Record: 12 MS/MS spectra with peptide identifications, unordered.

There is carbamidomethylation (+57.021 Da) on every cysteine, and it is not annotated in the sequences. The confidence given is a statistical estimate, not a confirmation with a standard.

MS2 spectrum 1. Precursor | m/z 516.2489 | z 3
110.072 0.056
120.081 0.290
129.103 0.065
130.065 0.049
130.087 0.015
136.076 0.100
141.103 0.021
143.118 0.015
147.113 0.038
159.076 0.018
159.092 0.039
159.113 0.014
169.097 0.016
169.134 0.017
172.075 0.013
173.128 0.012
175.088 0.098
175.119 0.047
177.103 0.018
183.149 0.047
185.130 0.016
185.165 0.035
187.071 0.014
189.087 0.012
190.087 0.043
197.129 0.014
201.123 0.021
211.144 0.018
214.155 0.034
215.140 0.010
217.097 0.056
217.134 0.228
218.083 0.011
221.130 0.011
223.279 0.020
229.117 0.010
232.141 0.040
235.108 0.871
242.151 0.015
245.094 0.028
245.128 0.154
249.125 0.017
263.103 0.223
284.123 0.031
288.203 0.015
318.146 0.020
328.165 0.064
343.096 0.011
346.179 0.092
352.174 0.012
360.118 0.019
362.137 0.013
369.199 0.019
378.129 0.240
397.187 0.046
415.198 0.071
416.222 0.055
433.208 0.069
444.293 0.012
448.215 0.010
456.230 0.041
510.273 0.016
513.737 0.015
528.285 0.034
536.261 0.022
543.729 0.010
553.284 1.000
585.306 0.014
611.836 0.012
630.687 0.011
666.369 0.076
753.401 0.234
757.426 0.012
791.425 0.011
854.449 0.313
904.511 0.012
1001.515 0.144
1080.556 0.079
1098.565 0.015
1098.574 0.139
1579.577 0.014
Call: DFDAPFTSIPSHGR
Match confidence: secure
PTMs: none
Marked peaks:
- H immonium, 110.072
- F immonium, 120.081
- internal-AP-CO, 141.103
- internal-DA-CO, 159.076
- internal-AP, 169.097
- internal-SI-CO, 173.128
- y1, 175.119
- internal-IP-CO, 183.149
- internal-DA, 187.071
- internal-TS, 189.087
- internal-SI, 201.123
- internal-IP, 211.144
- internal-PF-CO, 217.134
- internal-FT-CO, 221.130
- y2, 232.141
- a2, 235.108
- b2-H2O, 245.094
- internal-PF, 245.128
- internal-FT, 249.125
- b2, 263.103
- internal-DAP, 284.123
- internal-PFT-H2O, 328.165
- internal-PFT, 346.179
- y3-NH3, 352.174
- b3-H2O, 360.118
- y3, 369.199
- b3, 378.129
- internal-PFTS, 433.208
- y4, 456.230
- y5-NH3, 536.261
- y5, 553.284
- y11 2+, 585.306
- y6, 666.369
- y7, 753.401
- y8, 854.449
- y9, 1001.515
- y10-H2O, 1080.556
- y10, 1098.565

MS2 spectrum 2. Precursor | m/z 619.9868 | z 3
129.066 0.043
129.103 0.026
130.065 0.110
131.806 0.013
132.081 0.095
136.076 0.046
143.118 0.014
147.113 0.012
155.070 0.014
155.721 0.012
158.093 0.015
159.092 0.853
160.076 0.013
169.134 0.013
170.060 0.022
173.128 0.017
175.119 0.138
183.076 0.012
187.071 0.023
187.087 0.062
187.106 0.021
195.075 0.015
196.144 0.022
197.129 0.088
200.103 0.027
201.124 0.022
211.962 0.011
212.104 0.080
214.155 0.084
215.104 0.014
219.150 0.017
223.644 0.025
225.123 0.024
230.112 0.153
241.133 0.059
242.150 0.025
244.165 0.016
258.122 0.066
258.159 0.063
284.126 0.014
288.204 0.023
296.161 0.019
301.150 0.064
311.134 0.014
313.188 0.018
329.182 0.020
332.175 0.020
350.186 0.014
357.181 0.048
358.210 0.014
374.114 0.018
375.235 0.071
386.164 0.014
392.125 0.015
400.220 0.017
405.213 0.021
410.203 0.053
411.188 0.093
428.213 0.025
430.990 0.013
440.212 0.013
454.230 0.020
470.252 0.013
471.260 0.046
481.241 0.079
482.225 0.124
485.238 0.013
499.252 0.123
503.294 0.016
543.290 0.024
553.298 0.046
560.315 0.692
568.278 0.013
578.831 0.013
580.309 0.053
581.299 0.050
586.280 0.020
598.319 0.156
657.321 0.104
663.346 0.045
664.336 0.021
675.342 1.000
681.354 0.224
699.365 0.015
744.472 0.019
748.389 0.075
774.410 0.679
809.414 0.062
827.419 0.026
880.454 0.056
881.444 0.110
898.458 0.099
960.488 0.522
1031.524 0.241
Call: QIADAVTQAWVDGQSLR
Match confidence: secure
PTMs: none
Marked peaks:
- y1-NH3, 158.093
- W immonium, 159.092
- internal-VT-CO, 173.128
- y1, 175.119
- internal-AD, 187.071
- internal-VD-CO, 187.106
- internal-QA, 200.103
- internal-VT, 201.124
- internal-TQ-H2O, 212.104
- a2, 214.155
- internal-VD, 215.104
- b2-NH3, 225.123
- internal-TQ, 230.112
- b2, 242.150
- internal-AW, 258.122
- y2, 288.204
- b3-NH3, 296.161
- internal-TQA, 301.150
- b3, 313.188
- internal-VTQ, 329.182
- y3-NH3, 358.210
- y3, 375.235
- a4, 400.220
- b4-H2O, 410.203
- b4-NH3, 411.188
- b4, 428.213
- b5-H2O, 481.241
- b5-NH3, 482.225
- b5, 499.252
- y4, 503.294
- y5-NH3, 543.290
- y5, 560.315
- b6-H2O, 580.309
- b6, 598.319
- y6, 675.342
- b7-H2O, 681.354
- b7, 699.365
- y7, 774.410
- b8-H2O, 809.414
- b8, 827.419
- b9-H2O, 880.454
- b9-NH3, 881.444
- b9, 898.458
- y8, 960.488
- y9, 1031.524

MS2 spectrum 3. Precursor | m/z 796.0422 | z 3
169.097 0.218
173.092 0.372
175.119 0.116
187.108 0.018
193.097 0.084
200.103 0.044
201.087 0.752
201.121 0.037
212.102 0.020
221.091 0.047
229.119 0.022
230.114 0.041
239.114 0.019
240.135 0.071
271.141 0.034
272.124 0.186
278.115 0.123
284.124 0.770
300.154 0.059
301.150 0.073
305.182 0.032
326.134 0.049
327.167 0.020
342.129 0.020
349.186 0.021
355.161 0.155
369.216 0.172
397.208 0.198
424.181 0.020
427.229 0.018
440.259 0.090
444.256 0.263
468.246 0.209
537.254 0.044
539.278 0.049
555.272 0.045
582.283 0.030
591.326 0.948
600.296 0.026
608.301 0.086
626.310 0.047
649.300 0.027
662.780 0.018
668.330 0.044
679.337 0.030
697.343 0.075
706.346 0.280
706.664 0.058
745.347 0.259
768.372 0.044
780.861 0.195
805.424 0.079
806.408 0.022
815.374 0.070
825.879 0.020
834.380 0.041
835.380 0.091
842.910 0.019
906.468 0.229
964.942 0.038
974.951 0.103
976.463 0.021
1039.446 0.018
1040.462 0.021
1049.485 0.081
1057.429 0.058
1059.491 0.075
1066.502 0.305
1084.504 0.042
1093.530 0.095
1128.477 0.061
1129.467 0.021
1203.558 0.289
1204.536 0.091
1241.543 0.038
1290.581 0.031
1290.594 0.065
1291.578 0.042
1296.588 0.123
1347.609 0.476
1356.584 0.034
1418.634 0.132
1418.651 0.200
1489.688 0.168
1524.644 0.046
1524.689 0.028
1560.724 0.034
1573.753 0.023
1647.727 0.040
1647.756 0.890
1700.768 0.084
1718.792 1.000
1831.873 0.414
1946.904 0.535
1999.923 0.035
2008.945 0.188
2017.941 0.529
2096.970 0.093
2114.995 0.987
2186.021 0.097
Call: AEAPADLASAAAGSHCTVDFPTAR
Match confidence: secure
PTMs: only the fixed ones
Marked peaks:
- internal-AP, 169.097
- a2, 173.092
- y1, 175.119
- internal-AAG, 200.103
- b2, 201.087
- internal-ASA-H2O, 212.102
- internal-DL, 229.119
- internal-ASA, 230.114
- internal-APA, 240.135
- internal-AAAG, 271.141
- b3, 272.124
- internal-PAD, 284.124
- internal-ADL, 300.154
- internal-ASAA, 301.150
- internal-APAD, 355.161
- internal-PADL, 397.208
- y4-NH3, 427.229
- y4, 444.256
- internal-PADLA, 468.246
- y5, 591.326
- b7, 668.330
- y6, 706.346
- y14 2+, 745.347
- y15 2+, 780.861
- y7, 805.424
- y16-H2O 2+, 815.374
- y8, 906.468
- y19-H2O 2+, 964.942
- y9, 1066.502
- y10, 1203.558
- y11, 1290.594
- y12, 1347.609
- y13, 1418.651
- y14, 1489.688
- y15, 1560.724
- y16, 1647.756
- y17-H2O, 1700.768
- y17, 1718.792
- y18, 1831.873
- y19, 1946.904
- y20-H2O, 1999.923
- y20, 2017.941
- y21-H2O, 2096.970
- y21, 2114.995
- y22, 2186.021

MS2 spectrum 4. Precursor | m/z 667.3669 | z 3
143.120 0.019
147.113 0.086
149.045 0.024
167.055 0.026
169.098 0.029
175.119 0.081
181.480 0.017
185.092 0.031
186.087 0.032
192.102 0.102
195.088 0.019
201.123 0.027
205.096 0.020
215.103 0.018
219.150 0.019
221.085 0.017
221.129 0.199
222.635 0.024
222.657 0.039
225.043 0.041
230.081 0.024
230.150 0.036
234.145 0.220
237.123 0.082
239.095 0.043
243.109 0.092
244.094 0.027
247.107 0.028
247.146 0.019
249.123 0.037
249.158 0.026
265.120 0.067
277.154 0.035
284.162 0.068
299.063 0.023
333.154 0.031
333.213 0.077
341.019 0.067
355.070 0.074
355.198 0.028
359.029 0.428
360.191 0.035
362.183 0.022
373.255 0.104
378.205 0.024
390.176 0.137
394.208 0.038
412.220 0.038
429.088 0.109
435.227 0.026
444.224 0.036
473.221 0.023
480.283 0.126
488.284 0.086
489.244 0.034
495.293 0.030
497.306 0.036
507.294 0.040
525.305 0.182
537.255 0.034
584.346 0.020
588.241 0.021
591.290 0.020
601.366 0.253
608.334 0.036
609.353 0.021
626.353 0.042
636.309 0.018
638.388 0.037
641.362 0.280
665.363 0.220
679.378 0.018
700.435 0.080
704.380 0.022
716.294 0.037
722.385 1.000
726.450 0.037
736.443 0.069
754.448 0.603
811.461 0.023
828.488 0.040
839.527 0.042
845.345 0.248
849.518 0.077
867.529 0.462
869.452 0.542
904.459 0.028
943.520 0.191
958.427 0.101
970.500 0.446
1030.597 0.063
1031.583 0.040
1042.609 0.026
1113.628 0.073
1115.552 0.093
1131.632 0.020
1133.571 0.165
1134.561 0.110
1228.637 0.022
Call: KTPSVAGIIYTFGGQFVSK
Match confidence: secure
PTMs: none
Marked peaks:
- y1, 147.113
- internal-PS, 185.092
- internal-GQ, 186.087
- internal-FG, 205.096
- internal-FV-CO, 219.150
- internal-TF-CO, 221.129
- b2, 230.150
- y2, 234.145
- internal-YT-CO, 237.123
- internal-GGQ, 243.109
- internal-YT-H2O, 247.107
- internal-FV, 247.146
- internal-TF, 249.123
- internal-IY-CO, 249.158
- internal-YT, 265.120
- internal-IY, 277.154
- b6-NH3 2+, 284.162
- internal-GQF, 333.154
- y3, 333.213
- internal-PSVA, 355.198
- internal-IYT-H2O, 360.191
- internal-IYT, 378.205
- internal-FGGQ, 390.176
- internal-PSVAG, 412.220
- y8 2+, 435.227
- y4, 480.283
- b5-H2O, 495.293
- b10-NH3 2+, 507.294
- internal-PSVAGI, 525.305
- b6, 584.346
- y5, 608.334
- b7, 641.362
- y6, 665.363
- y7-H2O, 704.380
- y7, 722.385
- a8, 726.450
- b8-H2O, 736.443
- b8, 754.448
- b9-H2O, 849.518
- b9, 867.529
- y8, 869.452
- y9, 970.500
- b10, 1030.597
- b11-H2O, 1113.628
- y10-H2O, 1115.552
- b11, 1131.632
- y10, 1133.571
- y11-H2O, 1228.637

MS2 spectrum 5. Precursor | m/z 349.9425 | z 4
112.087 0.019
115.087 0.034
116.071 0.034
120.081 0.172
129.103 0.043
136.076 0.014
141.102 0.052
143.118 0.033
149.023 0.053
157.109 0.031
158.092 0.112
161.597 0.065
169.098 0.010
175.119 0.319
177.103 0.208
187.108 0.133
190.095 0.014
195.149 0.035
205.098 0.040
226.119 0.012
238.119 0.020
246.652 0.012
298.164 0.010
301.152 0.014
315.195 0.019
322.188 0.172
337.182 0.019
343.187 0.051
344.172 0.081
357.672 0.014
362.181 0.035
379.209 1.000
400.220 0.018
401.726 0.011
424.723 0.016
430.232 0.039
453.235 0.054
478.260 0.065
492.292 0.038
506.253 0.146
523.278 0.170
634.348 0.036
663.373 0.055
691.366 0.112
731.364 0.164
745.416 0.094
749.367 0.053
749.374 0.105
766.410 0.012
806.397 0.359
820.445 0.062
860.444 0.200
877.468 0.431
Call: RWYKDVGLGFR
Match confidence: secure
PTMs: none
Marked peaks:
- R-NH3 immonium, 112.087
- F immonium, 120.081
- Y immonium, 136.076
- y1-H2O, 157.109
- y1-NH3, 158.092
- y2 2+, 161.597
- y1, 175.119
- internal-GF-CO, 177.103
- internal-GF, 205.098
- y4 2+, 246.652
- a2, 315.195
- y2, 322.188
- b2, 343.187
- y3-NH3, 362.181
- y3, 379.209
- internal-KDVG, 400.220
- b6 2+, 424.723
- b7 2+, 453.235
- a3, 478.260
- y4, 492.292
- b3, 506.253
- b4, 634.348
- b5-H2O, 731.364
- b5, 749.374

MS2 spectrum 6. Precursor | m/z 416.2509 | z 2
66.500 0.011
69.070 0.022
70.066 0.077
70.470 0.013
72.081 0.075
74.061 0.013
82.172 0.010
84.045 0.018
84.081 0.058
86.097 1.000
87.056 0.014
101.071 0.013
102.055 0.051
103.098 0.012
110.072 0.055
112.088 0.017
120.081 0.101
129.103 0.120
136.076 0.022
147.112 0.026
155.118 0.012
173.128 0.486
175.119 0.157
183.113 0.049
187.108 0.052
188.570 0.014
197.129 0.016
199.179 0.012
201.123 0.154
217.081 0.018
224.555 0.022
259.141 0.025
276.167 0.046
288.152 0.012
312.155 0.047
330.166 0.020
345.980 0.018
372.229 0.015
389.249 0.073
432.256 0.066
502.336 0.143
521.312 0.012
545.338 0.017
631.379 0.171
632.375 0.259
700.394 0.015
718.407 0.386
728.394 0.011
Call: ISELLTR
Match confidence: secure
PTMs: none
Marked peaks:
- T immonium, 74.061
- E-H2O immonium, 84.045
- L/I immonium, 86.097
- E immonium, 102.055
- R-NH3 immonium, 112.088
- a2, 173.128
- y1, 175.119
- b2-H2O, 183.113
- b2, 201.123
- internal-SE, 217.081
- y2-NH3, 259.141
- y2, 276.167
- b3-H2O, 312.155
- b3, 330.166
- y3-NH3, 372.229
- y3, 389.249
- y4, 502.336
- y5, 631.379
- y6-H2O, 700.394
- y6, 718.407

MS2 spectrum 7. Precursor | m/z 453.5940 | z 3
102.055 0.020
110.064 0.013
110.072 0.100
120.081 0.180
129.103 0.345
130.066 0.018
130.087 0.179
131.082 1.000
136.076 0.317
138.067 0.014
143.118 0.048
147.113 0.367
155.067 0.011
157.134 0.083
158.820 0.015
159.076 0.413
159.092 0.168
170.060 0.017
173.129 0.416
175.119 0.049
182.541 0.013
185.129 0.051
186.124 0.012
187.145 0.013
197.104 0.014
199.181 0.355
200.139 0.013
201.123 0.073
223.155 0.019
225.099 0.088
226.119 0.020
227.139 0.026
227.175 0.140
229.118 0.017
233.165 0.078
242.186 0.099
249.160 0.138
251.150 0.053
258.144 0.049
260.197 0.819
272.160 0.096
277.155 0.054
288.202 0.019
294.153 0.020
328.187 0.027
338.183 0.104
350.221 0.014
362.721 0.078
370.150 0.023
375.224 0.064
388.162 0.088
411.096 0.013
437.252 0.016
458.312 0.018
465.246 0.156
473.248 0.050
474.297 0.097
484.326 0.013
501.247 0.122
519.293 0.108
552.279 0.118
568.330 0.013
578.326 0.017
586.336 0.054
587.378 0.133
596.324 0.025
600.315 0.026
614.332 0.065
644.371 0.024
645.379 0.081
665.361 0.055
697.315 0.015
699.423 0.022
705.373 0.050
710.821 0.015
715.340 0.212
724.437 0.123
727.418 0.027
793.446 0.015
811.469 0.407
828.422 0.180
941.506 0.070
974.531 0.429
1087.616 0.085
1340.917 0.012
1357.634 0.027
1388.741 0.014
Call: SALLYSHLVDLK
Match confidence: secure
PTMs: none
Marked peaks:
- H immonium, 110.072
- y1-H2O, 129.103
- y1-NH3, 130.087
- a2, 131.082
- Y immonium, 136.076
- y1, 147.113
- internal-AL-CO, 157.134
- b2, 159.076
- internal-AL, 185.129
- internal-SH-CO, 197.104
- internal-LL-CO, 199.181
- internal-DL-CO, 201.123
- internal-HL-CO, 223.155
- internal-SH, 225.099
- internal-LL, 227.175
- internal-DL, 229.118
- y2-H2O, 242.186
- internal-LY-CO, 249.160
- internal-HL, 251.150
- y2, 260.197
- b3, 272.160
- internal-LY, 277.155
- internal-LVD, 328.187
- internal-SHL, 338.183
- internal-HLV, 350.221
- y6 2+, 362.721
- internal-YSH-H2O, 370.150
- y3, 375.224
- internal-YSH, 388.162
- internal-SHLV, 437.252
- internal-HLVD, 465.246
- y4, 474.297
- internal-LYSH, 501.247
- y5, 587.378
- y6, 724.437
- y7, 811.469
- y8, 974.531
- y9, 1087.616

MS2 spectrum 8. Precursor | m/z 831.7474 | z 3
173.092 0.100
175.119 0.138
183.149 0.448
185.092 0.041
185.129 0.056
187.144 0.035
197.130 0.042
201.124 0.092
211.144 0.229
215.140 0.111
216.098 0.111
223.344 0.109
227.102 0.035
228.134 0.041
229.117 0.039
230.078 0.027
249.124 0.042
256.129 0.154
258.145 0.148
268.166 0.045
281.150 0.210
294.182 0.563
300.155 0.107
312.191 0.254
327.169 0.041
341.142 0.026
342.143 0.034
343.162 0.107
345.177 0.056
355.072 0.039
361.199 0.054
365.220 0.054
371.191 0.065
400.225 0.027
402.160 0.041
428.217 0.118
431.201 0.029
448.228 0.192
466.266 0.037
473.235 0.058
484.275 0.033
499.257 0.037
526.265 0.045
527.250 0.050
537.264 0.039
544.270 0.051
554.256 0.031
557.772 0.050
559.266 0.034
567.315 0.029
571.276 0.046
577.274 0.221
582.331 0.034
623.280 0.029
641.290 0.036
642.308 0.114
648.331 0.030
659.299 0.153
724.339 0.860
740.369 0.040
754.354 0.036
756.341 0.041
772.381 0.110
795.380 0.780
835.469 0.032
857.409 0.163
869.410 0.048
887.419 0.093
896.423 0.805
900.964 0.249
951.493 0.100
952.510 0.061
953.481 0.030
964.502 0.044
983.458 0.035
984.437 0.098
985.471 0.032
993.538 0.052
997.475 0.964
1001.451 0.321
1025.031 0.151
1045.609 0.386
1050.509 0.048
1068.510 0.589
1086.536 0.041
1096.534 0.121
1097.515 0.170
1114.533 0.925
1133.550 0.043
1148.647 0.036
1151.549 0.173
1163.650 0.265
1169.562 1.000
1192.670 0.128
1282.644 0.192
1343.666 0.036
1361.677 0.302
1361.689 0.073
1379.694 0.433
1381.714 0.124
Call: SGISQADLDNLPITATTAFESWR
Match confidence: secure
PTMs: none
Marked peaks:
- internal-TA, 173.092
- y1, 175.119
- internal-LP-CO, 183.149
- internal-IT-CO, 187.144
- internal-IT-H2O, 197.130
- internal-IS, 201.124
- internal-LP, 211.144
- internal-IT, 215.140
- internal-SQ, 216.098
- internal-NL, 228.134
- internal-DL, 229.117
- internal-DN, 230.078
- b3, 258.145
- internal-PIT-H2O, 294.182
- internal-ADL, 300.155
- internal-PIT, 312.191
- b4-H2O, 327.169
- internal-LDN, 343.162
- b4, 345.177
- y2, 361.199
- internal-SQAD, 402.160
- y3-NH3, 431.201
- y3, 448.228
- b5, 473.235
- internal-PITAT, 484.275
- b6-H2O, 526.265
- b6-NH3, 527.250
- b6, 544.270
- y4-H2O, 559.266
- y4, 577.274
- b7-H2O, 641.290
- b7, 659.299
- y5, 724.339
- b8, 772.381
- y6, 795.380
- b9-H2O, 869.410
- b9, 887.419
- y7, 896.423
- b10-NH3, 984.437
- y8, 997.475
- b10, 1001.451
- y9-H2O, 1050.509
- y9, 1068.510
- a11, 1086.536
- b11-H2O, 1096.534
- b11-NH3, 1097.515
- b11, 1114.533
- y10-H2O, 1151.549
- y10, 1169.562
- y11, 1282.644
- y12-H2O, 1361.689
- y12, 1379.694

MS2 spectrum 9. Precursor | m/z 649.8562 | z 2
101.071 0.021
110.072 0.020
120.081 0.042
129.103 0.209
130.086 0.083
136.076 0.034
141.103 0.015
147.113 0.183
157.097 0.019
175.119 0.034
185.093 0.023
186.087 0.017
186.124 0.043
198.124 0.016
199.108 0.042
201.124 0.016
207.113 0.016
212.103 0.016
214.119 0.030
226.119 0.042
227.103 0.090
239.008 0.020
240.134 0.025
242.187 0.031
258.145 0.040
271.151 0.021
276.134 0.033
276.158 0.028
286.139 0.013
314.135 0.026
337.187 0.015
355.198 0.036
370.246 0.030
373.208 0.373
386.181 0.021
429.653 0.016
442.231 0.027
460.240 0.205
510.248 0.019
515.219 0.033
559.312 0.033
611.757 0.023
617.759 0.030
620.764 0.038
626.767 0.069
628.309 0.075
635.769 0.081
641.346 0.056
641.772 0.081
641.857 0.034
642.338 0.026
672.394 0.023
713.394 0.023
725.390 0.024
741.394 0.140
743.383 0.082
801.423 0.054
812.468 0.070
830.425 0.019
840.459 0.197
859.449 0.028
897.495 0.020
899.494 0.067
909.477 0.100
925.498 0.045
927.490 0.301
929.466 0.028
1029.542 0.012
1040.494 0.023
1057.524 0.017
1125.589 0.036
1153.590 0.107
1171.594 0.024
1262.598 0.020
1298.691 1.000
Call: LKQWPAGHFSK
Match confidence: probable
PTMs: none
Marked peaks:
- Q immonium, 101.071
- H immonium, 110.072
- F immonium, 120.081
- y1-H2O, 129.103
- y1-NH3, 130.086
- y1, 147.113
- b2, 242.187
- b3, 370.246
- prec-NH3 2+, 641.346
- y7, 743.383
- y8, 929.466
- y9-NH3, 1040.494
- y9, 1057.524

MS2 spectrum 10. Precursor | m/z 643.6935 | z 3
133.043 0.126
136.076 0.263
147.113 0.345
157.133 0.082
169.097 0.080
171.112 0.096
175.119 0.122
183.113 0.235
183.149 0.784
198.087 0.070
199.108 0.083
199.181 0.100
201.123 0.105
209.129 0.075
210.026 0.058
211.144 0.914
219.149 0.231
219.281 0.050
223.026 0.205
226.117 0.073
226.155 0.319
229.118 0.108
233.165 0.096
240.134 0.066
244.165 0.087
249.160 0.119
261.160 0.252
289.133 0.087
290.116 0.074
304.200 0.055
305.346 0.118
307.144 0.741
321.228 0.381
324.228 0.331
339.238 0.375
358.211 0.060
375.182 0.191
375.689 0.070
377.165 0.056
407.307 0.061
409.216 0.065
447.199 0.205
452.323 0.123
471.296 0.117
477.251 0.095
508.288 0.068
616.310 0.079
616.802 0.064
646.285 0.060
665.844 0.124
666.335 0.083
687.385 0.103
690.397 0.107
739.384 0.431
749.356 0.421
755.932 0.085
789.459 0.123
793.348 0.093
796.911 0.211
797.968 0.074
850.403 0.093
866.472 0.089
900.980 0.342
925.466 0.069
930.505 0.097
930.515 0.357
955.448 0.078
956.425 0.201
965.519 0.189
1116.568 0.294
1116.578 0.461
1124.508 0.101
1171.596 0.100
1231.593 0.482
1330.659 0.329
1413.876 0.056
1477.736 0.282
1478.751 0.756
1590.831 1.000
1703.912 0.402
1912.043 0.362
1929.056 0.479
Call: KPIIFVDGESRPLGICK
Match confidence: secure
PTMs: only the fixed ones
Marked peaks:
- C(cam) immonium, 133.043
- y1, 147.113
- internal-LG, 171.112
- internal-PI-CO, 183.149
- b2-NH3, 209.129
- internal-PI, 211.144
- b2, 226.155
- internal-IF-CO, 233.165
- internal-IF, 261.160
- y2-H2O, 289.133
- y2-NH3, 290.116
- y2, 307.144
- b3-H2O, 321.228
- internal-PII, 324.228
- b3, 339.238
- b4, 452.323
- internal-PIIF, 471.296
- y4, 477.251
- y11 2+, 616.310
- y12 2+, 665.844
- y6, 687.385
- y13 2+, 739.384
- y16 2+, 900.980
- y8, 930.515
- y10, 1116.578
- y11, 1231.593
- y12, 1330.659
- y13, 1477.736
- y14, 1590.831
- y15, 1703.912
- prec, 1929.056

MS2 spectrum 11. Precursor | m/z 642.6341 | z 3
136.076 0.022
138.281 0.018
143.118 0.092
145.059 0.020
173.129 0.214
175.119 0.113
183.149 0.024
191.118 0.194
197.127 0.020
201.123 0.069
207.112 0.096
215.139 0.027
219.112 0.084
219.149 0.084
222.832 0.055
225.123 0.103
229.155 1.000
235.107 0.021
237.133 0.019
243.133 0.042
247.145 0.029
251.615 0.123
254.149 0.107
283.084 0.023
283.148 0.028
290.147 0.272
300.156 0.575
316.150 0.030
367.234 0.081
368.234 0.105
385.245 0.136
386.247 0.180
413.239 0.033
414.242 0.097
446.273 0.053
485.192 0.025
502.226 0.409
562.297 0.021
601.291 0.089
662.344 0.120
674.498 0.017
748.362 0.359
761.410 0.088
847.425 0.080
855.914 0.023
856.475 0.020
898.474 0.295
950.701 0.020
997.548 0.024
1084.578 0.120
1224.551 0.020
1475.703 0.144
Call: GSNTGELSFDAVFVPDDR
Match confidence: probable
PTMs: none
Marked peaks:
- b2, 145.059
- y1, 175.119
- y4 2+, 251.615
- y2, 290.147
- internal-GEL, 300.156
- y4-NH3, 485.192
- y4, 502.226
- y5, 601.291
- y6, 748.362
- y7, 847.425

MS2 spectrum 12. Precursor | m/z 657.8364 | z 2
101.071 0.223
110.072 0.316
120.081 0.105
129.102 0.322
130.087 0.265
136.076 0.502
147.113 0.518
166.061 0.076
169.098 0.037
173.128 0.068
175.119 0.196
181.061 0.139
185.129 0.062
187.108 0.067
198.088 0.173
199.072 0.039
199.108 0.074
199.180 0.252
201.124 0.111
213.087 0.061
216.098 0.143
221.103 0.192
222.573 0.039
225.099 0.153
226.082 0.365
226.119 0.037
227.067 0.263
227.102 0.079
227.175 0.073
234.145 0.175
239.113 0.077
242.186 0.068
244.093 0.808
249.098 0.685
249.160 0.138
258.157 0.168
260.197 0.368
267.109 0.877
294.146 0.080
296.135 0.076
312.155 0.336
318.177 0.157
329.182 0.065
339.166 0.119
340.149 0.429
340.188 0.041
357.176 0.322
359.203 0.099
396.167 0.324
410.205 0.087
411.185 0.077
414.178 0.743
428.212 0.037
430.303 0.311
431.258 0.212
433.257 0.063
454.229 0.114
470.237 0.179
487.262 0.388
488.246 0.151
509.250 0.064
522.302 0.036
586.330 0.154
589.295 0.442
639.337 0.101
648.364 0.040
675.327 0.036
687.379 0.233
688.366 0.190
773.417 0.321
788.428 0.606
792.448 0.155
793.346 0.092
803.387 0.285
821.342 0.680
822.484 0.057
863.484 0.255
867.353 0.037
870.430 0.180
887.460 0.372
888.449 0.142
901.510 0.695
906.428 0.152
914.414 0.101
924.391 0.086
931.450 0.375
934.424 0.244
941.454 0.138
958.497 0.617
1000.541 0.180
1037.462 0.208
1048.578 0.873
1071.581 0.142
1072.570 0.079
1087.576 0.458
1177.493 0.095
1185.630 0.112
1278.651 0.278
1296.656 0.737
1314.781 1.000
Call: QDIANNNDGIIK
Match confidence: secure
PTMs: none
Marked peaks:
- a1, 101.071
- y1-H2O, 129.102
- y1-NH3, 130.087
- y1, 147.113
- a2, 216.098
- b2-H2O, 226.082
- b2-NH3, 227.067
- y2-H2O, 242.186
- b2, 244.093
- y2, 260.197
- a3, 329.182
- b3-H2O, 339.166
- b3-NH3, 340.149
- b3, 357.176
- b4-H2O, 410.205
- b4-NH3, 411.185
- b4, 428.212
- y4, 430.303
- y7, 773.417
- b8-H2O, 867.353
- y8-NH3, 870.430
- y8, 887.460
- y9, 958.497
- b10-H2O, 1037.462
- y10, 1071.581

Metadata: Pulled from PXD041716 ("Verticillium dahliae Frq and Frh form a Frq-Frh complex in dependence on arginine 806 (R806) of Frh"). This one is from Verticillium dahliae JR2. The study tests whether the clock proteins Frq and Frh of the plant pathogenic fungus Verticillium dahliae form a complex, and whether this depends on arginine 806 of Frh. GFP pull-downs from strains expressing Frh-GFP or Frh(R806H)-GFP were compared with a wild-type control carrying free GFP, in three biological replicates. The digestion used trypsin. Data were collected on Q Exactive HF. Multiply charged fragments may be listed at their singly charged m/z, since the data were charge-deconvoluted.